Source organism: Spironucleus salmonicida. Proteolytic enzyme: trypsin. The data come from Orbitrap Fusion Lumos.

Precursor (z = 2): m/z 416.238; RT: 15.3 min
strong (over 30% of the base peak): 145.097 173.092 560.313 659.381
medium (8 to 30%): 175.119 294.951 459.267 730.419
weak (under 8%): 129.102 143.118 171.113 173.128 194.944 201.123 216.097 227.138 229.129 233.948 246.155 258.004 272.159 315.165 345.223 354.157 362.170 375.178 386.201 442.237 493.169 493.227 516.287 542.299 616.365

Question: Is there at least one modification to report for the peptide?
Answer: No.

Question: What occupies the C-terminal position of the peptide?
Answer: The residue is arginine (R).

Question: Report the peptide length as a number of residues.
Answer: 8 amino acid residues.

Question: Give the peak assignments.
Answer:
- 175.119: y1
- 246.155: y2
- 345.223: y3
- 459.267: y4
- 560.313: y5
- 659.381: y6
- 730.419: y7
- 173.092: b2
- 272.159: b3
- 229.129: y2-NH3
- 442.237: y4-NH3
- 542.299: y5-H2O
- 145.097: a2
- 143.118: internal AV-CO
- 171.113: internal AV
- 173.128: internal VT-CO
- 201.123: internal VT
- 216.097: internal TN
- 315.165: internal VTN
- 386.201: internal AVTN

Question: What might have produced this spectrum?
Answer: TAVTNVAR
Confidence in the match: confident
Runners-up: none in contention

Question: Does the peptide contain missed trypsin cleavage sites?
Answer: Zero.

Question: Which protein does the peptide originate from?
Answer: WD40 repeat protein (SS50377_18659, V6LBI7), residues 535 to 542.